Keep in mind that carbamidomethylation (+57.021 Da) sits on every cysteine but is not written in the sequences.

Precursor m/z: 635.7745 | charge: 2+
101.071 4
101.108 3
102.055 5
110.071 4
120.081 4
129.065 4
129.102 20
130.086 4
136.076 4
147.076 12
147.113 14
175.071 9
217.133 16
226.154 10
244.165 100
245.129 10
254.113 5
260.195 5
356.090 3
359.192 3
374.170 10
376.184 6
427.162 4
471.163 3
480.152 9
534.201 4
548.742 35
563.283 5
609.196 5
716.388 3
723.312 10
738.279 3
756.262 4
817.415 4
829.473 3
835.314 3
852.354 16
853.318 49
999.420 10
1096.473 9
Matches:
#1 SSPFECGFDPK | almost certain
Molecular formula: C56H79N13O19S; Mass error: +0.7 ppm; Bonds covered: 8 of 10; From protein: NADH-ubiquinone oxidoreductase chain 3 (ND3, B7S642); Residues: 37-47; Organism: Nezara viridula; Order not shown by the fragments: G7-F8
Fragment ions: 244.165 (y2), 548.742 (y9++), 129.102 (y1-H2O), 217.133 (int. PF-CO), 852.354 (y7), 147.113 (y1), 147.076 (a2), 723.312 (y6), 226.154 (y2-H2O), 245.129 (int. PF), 999.420 (y8), 374.170 (int. PFE), 1096.473 (y9), 175.071 (b2), 480.152 (int. CGFD), 102.055 (imm. E), 563.283 (y5), 254.113 (b3-H2O), 120.081 (imm. F), 130.086 (y1-NH3), 534.201 (int. PFEC), 359.192 (y3), 101.108 (imm. K)

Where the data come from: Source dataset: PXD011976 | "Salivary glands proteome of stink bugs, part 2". The analysed material came from Nezara viridula. Sample conditions: material: salivary glands; sex and stage: mature female; extract: soluble protein extract, trypsin digest. The enzyme used for digestion was trypsin. The peptides were measured on Q Exactive Plus.